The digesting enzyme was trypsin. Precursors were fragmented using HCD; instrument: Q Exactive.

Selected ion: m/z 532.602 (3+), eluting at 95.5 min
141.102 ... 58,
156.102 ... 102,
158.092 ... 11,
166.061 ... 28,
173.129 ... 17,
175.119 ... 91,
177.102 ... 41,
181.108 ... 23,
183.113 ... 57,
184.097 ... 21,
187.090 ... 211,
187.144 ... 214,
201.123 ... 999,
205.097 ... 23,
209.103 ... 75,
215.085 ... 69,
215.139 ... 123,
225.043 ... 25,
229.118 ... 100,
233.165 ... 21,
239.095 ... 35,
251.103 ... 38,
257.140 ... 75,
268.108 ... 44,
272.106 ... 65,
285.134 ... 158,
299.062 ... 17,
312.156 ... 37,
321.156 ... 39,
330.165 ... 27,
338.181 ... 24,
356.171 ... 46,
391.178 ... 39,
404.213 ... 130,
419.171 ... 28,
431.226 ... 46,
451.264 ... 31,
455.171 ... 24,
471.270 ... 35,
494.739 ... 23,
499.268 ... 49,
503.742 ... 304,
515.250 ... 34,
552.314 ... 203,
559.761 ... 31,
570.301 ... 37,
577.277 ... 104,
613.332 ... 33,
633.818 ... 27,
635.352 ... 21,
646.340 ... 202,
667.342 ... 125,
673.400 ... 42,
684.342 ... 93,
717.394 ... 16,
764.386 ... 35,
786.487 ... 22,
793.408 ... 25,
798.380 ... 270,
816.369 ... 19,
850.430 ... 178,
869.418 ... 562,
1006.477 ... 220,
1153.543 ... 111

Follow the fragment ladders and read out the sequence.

The precursor sits at m/z 532.602 with charge 3+, so the neutral mass is 1594.784 Da.

y series (read from the C-terminus; start 19.018, water plus a proton):
y1 175.119: +156.101 = R
y2 338.181: +163.062 = Y
y3 451.264: +113.083 = L/I
y4 552.314: +101.050 = T
y5 667.342: +115.028 = D
y6 798.380: +131.038 = M
y7 869.418: +71.038 = A
y8 1006.477: +137.059 = H
y9 1153.543: +147.066 = F
Spacing between the final y ion and MH+: 442.25 = an unread stretch

Reading from the N-terminal end, the b series starts at a proton (1.007):
b2 229.118: +228.111 = possibly D + L/I, or E + V, or M + P
b3 330.165: +101.047 = T

b 330.165 plus y 1153.543 differs from the neutral mass plus two protons by 113.09 = L/I

Result: <228.111>TLFHAMDTLYR, incomplete where a mass is shown. L = Leu or Ile.

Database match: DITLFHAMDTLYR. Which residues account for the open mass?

228.111 = DI (calculated 228.111)
Whole peptide: calculated 1594.781 Da, measured 1594.784.

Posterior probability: 99%
Annotated peaks: 201.123 a2, 869.418 y7, 503.742 y8++, 798.380 y6, 1006.477 y8, 187.144 internal IT-CO, 552.314 y4, 285.134 internal FH, 667.342 y5, 215.139 internal IT, 1153.543 y9, 577.277 y9++, 229.118 b2, 684.342 y11++, 175.119 y1, 209.103 internal HA, 257.140 internal FH-CO, 499.268 internal TLFH, 356.171 internal FHA, 321.156 y2-NH3, 391.178 y6-NH3++, 312.156 b3-H2O, 451.264 y3, 330.165 b3, 633.818 y10++, 455.171 internal HAMD, 338.181 y2, 494.739 y8-H2O++, 181.108 internal HA-CO, 158.092 y1-NH3